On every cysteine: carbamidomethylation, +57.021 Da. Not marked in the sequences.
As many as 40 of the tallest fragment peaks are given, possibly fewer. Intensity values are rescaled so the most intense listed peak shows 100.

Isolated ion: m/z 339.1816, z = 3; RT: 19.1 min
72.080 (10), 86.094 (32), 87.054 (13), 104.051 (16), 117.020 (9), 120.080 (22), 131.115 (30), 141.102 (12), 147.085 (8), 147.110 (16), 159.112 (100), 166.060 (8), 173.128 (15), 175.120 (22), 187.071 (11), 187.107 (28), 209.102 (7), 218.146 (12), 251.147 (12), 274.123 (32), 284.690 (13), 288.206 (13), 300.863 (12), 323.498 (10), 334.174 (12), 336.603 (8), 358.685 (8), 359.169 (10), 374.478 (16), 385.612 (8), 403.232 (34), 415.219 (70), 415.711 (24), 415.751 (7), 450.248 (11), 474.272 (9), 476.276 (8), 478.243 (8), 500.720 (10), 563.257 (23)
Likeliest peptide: SVLHTEMAK
Confidence: 80%
Observed mass: 1014.523 Da
Peaks accounted for: 147.110: y1 +K, 218.146: y2 +A, 415.219: y7++, 187.107: b2 +SV, 334.174: b6++, 159.112: a2, 72.080: immonium V, 86.094: immonium L/I, 104.051: immonium M

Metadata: Taxonomy: Morus alba. Sample details: material: suspension culture cells; extract: total protein, phenol extraction, tryptic digest; time: 24 h. The proteins were cleaved with trypsin. MS instrument: 6550 iFunnel Q-TOF LC/MS | fragmentation: CID.